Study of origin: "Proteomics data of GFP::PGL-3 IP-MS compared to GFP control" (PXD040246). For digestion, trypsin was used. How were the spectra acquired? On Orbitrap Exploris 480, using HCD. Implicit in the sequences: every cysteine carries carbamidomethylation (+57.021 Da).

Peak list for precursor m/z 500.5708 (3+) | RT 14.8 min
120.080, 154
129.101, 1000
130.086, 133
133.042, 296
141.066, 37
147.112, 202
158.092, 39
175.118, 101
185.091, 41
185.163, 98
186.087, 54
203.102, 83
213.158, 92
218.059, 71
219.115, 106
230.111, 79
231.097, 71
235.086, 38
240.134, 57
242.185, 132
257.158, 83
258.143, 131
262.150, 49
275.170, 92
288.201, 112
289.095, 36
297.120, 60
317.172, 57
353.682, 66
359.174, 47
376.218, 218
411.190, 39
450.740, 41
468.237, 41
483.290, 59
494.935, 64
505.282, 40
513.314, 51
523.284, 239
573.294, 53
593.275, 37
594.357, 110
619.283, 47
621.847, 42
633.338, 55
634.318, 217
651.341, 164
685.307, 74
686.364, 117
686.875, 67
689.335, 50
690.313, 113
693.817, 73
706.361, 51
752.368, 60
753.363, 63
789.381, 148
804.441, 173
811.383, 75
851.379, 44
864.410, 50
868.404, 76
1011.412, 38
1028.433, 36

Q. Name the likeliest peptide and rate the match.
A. LKTECGCQFTQK (very strong)

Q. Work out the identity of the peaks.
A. 147.11 y1, 275.17 y2, 376.22 y3, 523.28 y4, 262.15 y4^2, 651.34 y5, 811.38 y6, 868.40 y7, 1028.43 y8, 693.82 y11^2, 242.19 b2, 689.34 b6, 129.10 y1-H2O, 130.09 y1-NH3, 258.14 y2-NH3, 505.28 y4-H2O, 633.34 y5-H2O, 634.32 y5-NH3, 317.17 y5-H2O^2, 851.38 y7-NH3, 1011.41 y8-NH3, 685.31 y11-NH3^2, 120.08 imm(F), 133.04 imm(C(cam))

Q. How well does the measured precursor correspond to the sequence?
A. Error -0.2 ppm vs. calculated m/z 500.5709.

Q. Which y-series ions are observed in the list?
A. y1, y2, y3, y4, y5, y6, y7, y8 and y11.

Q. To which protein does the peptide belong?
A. Cullin-3 (cul-3, Q17391), residues 464 to 475.